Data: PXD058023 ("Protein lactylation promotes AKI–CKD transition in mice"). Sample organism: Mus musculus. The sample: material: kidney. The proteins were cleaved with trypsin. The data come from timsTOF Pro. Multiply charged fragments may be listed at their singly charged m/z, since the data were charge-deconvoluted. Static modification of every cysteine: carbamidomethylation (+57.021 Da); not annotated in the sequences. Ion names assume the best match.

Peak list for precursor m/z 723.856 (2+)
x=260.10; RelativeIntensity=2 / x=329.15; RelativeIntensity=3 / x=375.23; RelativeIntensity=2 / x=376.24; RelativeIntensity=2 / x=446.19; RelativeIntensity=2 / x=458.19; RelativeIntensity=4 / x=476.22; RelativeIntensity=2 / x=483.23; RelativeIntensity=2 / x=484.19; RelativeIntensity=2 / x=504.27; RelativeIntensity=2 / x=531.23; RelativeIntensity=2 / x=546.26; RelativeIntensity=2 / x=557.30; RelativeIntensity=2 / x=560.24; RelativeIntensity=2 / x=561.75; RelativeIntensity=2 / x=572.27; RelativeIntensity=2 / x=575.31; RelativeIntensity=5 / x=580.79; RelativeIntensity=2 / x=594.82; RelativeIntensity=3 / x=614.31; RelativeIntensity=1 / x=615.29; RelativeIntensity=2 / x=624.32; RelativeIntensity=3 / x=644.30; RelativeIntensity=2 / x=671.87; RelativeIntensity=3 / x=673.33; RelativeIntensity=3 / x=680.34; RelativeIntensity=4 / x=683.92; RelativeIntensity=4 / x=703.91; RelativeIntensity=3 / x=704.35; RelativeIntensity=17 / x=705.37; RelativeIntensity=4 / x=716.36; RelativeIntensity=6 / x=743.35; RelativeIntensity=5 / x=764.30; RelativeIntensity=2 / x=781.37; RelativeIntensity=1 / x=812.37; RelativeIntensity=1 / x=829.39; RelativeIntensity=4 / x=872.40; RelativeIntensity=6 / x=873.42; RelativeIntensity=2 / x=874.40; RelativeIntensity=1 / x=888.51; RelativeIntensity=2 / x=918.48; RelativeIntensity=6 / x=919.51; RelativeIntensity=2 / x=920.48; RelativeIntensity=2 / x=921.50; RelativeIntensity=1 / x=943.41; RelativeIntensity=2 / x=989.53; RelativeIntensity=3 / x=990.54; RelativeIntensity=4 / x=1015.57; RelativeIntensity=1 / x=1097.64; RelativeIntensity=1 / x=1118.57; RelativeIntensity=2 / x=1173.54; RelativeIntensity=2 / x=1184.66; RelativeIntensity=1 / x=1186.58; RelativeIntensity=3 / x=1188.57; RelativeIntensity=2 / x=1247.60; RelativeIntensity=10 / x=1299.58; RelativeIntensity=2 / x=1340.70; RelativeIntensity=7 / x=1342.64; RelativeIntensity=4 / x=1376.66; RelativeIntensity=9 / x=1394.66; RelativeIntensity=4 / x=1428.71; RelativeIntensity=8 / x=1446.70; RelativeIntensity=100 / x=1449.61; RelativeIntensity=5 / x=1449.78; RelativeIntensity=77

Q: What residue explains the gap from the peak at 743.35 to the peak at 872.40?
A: The residue matching the gap of 129.05 is glutamate (E), residue mass 129.04.

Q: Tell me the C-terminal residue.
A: Arginine, written R.

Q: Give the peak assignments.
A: 375.23 -> y3, 504.27 -> y4, 575.31 -> y5, 704.35 -> y6, 918.48 -> y7, 989.53 -> y8, 1118.57 -> y9, 1247.60 -> y10, 624.32 -> y10 2+, 329.15 -> b3, 458.19 -> b4, 743.35 -> b6, 872.40 -> b7, 557.30 -> y5-H2O, 1446.70 -> precursor

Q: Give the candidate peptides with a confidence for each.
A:
1. AQEEAK[+86.0368]EAELSR (fairly high, 90%)

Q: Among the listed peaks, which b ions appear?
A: b3, b4, b6 and b7.